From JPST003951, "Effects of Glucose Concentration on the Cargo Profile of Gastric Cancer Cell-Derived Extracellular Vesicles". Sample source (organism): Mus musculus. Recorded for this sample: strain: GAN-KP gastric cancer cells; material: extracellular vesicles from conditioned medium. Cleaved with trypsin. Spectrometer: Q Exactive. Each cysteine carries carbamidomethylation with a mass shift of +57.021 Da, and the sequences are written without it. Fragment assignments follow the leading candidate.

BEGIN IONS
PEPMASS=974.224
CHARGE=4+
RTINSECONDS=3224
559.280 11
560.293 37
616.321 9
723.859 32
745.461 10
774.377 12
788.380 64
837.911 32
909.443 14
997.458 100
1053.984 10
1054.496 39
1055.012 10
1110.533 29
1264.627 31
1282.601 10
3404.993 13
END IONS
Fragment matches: 559.28 [b10²⁺]; 560.29 [y4]; 723.86 [b13²⁺]; 788.38 [b14²⁺]; 837.91 [b15²⁺]; 909.44 [b8]; 997.46 [y16²⁺]; 1053.98 [y17²⁺]; 1110.53 [y18²⁺]; 1282.60 [y10-H2O]
Leading candidate: MEIVDHALHALTDEVIIPHSGWEREPNEDCKPR (prob. 90%)
Chemical formula: C168H261N49O54S2
Monoisotopic mass: 3892.8625 Da
Bonds covered: 8 of 32
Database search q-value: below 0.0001
Precursor neutral mass: 3892.867 Da
Stretches of unproven order: M1-L8, H9-A10, L11-D13, P18-D29, C30-R33